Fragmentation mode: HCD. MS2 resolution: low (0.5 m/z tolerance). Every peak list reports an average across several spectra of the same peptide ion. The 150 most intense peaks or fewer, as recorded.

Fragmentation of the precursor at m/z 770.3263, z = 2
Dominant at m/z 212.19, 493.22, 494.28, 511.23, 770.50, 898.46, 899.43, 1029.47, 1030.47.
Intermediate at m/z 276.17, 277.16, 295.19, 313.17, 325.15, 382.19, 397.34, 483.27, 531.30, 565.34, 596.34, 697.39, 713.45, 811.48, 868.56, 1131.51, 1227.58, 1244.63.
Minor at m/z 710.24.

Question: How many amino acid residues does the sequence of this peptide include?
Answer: Its length is 14 residues.

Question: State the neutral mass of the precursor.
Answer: Evaluating 2 × (m/z − 1.00728) gives 1538.638 Da.

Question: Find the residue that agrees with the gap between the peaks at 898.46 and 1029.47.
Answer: Observed 131.01, residue mass 131.04, matched to methionine (M).

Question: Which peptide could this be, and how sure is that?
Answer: Q(pyro)SPNTMSDMAAFEK (confident, 99%)

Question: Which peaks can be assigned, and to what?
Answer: 276.17 (y2), 565.34 (y5), 811.48 (y7), 898.46 (y8), 1029.47 (y9), 1244.63 (y11), 511.23 (b5), 397.34 (y7-H2O²⁺), 1227.58 (y11-NH3), 493.22 (b5-H2O), 382.19 (a4), 483.27 (a5), 899.43 (y8 13C), 1030.47 (y9 13C)

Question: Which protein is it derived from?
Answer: Cytochrome bo(3) ubiquinol oxidase subunit 2 (cyoA, P0ABJ1), residues 240 to 253.

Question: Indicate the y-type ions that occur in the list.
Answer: y2, y5, y7, y8, y9 and y11.